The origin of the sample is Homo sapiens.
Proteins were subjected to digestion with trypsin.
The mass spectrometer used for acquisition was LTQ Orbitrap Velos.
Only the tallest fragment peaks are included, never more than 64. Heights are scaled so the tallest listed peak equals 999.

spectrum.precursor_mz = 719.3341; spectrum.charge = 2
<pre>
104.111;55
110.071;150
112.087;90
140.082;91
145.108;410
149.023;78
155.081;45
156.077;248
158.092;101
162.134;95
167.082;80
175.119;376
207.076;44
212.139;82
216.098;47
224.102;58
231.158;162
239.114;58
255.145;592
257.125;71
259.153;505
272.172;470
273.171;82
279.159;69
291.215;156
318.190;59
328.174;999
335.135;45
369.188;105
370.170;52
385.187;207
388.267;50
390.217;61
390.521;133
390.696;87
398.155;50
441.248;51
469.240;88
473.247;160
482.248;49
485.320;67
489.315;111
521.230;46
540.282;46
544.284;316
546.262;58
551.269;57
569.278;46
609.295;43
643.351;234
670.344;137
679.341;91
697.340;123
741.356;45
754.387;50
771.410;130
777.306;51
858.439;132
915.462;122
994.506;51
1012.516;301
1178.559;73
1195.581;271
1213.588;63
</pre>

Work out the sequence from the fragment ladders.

The neutral mass calculated from the precursor m/z 719.3341 and charge 2+ is 1436.654 Da.

With water plus a proton (19.018) as the starting point, the y ladder from the C-terminus reads:
y1 175.119: +156.101 = R
y2 272.172: +97.053 = P
y4 473.247: +201.075 = tentatively N + S, order unknown
y5 544.284: +71.037 = A
y6 643.351: +99.067 = V
y7 771.410: +128.059 = Q
y8 858.439: +87.029 = S
y9 915.462: +57.023 = G
y10 1012.516: +97.054 = P
Last y -> MH+ (whole peptide): 425.14 = a gap of unknown composition

Combined: <425.14>PGSQVA<201.075>PR. These steps give only the mass of each gap.

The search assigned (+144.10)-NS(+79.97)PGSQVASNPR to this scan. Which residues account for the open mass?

425.14: (+144.10)-NS(+79.97), 425.143 by calculation
201.075: SN, 201.075 by calculation
The whole peptide comes to 1436.653 Da, against 1436.654 measured.

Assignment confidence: 99%
Fragment assignments:
| m/z | ion |
|---|---|
| 328.174 | b2-H3PO4 |
| 255.145 | y2-NH3 |
| 259.153 | b1 |
| 272.172 | y2 |
| 145.108 | intact tag |
| 175.119 | y1 |
| 544.284 | y5 |
| 1012.516 | y10 |
| 643.351 | y6 |
| 231.158 | a1 |
| 473.247 | y4 |
| 670.344 | parent-H3PO4++ |
| 858.439 | y8 |
| 771.410 | y7 |
| 697.340 | b6-H3PO4 |
| 915.462 | y9 |
| 369.188 | y3-NH3 |
| 158.092 | y1-NH3 |
| 112.087 | imm R-NH3 |
| 469.240 | internal PGSQV |
| 273.171 | y2 13C |
| 370.170 | internal PGSQ |
| 994.506 | y10-H2O |
| 777.306 | b6-H2O |
| 754.387 | y7-NH3 |
| 398.155 | a2 |
| 482.248 | b4-H3PO4 |
| 216.098 | internal SQ |
| 569.278 | b5-H3PO4 |
| 540.282 | internal PGSQVA |
| 155.081 | internal PG |